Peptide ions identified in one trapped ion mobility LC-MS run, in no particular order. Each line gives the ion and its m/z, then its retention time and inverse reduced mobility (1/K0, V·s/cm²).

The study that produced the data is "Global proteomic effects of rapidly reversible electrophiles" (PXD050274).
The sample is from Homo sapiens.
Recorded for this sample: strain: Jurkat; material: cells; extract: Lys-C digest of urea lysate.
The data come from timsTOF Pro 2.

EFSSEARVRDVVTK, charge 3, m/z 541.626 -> 1/K0 0.839, RT 21.9 min
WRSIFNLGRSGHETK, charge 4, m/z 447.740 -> 1/K0 0.752, RT 25.9 min
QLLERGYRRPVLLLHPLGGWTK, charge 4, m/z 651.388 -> 1/K0 0.935, RT 32.0 min
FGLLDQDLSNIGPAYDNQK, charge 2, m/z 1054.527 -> 1/K0 1.210, RT 40.8 min
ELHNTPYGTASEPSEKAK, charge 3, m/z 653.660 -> 1/K0 0.912, RT 17.0 min
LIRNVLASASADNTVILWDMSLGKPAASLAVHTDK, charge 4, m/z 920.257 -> 1/K0 1.127, RT 42.7 min
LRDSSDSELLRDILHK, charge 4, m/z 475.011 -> 1/K0 0.740, RT 32.0 min
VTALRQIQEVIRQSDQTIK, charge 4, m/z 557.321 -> 1/K0 0.771, RT 35.2 min
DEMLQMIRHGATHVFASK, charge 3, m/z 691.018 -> 1/K0 0.941, RT 33.3 min
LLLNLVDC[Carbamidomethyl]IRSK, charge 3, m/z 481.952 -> 1/K0 0.777, RT 37.8 min
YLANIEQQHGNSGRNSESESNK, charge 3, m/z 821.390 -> 1/K0 0.934, RT 17.4 min
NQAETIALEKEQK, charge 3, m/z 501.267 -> 1/K0 0.802, RT 20.0 min
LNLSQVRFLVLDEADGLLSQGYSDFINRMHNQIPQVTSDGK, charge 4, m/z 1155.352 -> 1/K0 1.218, RT 56.3 min
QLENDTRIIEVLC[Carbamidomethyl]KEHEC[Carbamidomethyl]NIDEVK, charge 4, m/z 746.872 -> 1/K0 0.941, RT 32.3 min
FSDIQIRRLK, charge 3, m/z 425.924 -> 1/K0 0.718, RT 23.4 min
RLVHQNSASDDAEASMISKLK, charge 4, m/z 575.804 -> 1/K0 0.937, RT 24.9 min
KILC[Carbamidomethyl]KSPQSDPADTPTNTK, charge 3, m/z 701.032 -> 1/K0 0.860, RT 16.7 min
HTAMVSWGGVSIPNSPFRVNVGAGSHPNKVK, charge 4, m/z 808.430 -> 1/K0 1.087, RT 33.3 min
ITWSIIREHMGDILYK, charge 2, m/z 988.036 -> 1/K0 1.207, RT 39.4 min
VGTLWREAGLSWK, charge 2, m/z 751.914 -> 1/K0 1.052, RT 34.7 min
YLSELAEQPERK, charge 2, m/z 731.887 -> 1/K0 1.031, RT 22.9 min
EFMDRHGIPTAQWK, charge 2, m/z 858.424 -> 1/K0 1.073, RT 27.7 min
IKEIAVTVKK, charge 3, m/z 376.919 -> 1/K0 0.712, RT 18.5 min
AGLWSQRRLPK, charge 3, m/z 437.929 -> 1/K0 0.736, RT 22.2 min
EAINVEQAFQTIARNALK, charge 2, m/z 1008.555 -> 1/K0 1.255, RT 46.6 min
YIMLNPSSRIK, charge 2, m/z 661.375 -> 1/K0 0.995, RT 27.1 min
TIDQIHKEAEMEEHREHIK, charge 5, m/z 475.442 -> 1/K0 0.784, RT 21.1 min
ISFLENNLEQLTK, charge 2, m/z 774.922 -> 1/K0 1.035, RT 40.4 min
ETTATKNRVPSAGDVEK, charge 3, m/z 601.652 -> 1/K0 0.854, RT 16.5 min
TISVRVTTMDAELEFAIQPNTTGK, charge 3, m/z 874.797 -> 1/K0 1.071, RT 62.8 min
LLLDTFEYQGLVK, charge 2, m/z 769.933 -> 1/K0 1.063, RT 43.0 min
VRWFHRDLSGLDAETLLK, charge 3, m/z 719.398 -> 1/K0 0.925, RT 34.3 min
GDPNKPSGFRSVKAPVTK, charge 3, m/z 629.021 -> 1/K0 0.892, RT 18.4 min
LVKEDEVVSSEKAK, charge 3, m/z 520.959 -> 1/K0 0.842, RT 16.8 min
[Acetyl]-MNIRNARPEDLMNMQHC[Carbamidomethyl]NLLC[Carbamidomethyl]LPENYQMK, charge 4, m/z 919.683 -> 1/K0 1.030, RT 41.3 min
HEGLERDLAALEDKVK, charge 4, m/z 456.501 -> 1/K0 0.776, RT 30.4 min
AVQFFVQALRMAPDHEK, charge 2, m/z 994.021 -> 1/K0 1.218, RT 36.5 min
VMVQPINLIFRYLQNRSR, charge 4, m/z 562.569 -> 1/K0 0.813, RT 46.6 min
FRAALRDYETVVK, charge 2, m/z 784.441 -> 1/K0 1.071, RT 25.9 min
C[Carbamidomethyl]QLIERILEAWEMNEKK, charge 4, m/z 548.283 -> 1/K0 0.799, RT 46.2 min
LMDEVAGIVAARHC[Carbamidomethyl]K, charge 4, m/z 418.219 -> 1/K0 0.726, RT 28.2 min
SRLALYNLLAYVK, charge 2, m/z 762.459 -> 1/K0 1.082, RT 43.8 min
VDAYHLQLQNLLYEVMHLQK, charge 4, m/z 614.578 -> 1/K0 0.905, RT 50.4 min
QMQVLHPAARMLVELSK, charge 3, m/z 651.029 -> 1/K0 0.918, RT 33.4 min
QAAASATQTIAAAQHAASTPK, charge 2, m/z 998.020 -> 1/K0 1.267, RT 25.3 min
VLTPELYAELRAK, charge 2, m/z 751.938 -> 1/K0 1.086, RT 32.4 min
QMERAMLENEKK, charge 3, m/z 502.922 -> 1/K0 0.809, RT 16.6 min
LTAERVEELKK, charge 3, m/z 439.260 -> 1/K0 0.741, RT 18.5 min
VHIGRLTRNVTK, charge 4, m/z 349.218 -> 1/K0 0.725, RT 16.7 min
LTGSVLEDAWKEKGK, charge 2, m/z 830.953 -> 1/K0 1.099, RT 27.6 min
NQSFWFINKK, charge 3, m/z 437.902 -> 1/K0 0.738, RT 31.6 min
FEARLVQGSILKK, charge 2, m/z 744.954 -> 1/K0 1.058, RT 29.3 min
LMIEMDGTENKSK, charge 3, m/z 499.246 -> 1/K0 0.801, RT 24.9 min
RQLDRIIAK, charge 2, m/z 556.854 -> 1/K0 0.895, RT 17.9 min
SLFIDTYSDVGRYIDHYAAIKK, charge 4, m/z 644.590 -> 1/K0 0.859, RT 40.6 min
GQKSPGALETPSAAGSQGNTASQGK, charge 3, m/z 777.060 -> 1/K0 0.941, RT 18.5 min
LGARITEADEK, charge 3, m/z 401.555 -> 1/K0 0.722, RT 17.8 min
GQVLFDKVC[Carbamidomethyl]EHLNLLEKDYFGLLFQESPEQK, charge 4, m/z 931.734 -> 1/K0 1.084, RT 50.0 min
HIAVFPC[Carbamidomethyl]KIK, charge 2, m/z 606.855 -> 1/K0 0.969, RT 23.4 min
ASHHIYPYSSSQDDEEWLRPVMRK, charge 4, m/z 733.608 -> 1/K0 0.942, RT 28.4 min
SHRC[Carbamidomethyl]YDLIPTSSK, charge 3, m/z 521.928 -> 1/K0 0.818, RT 22.0 min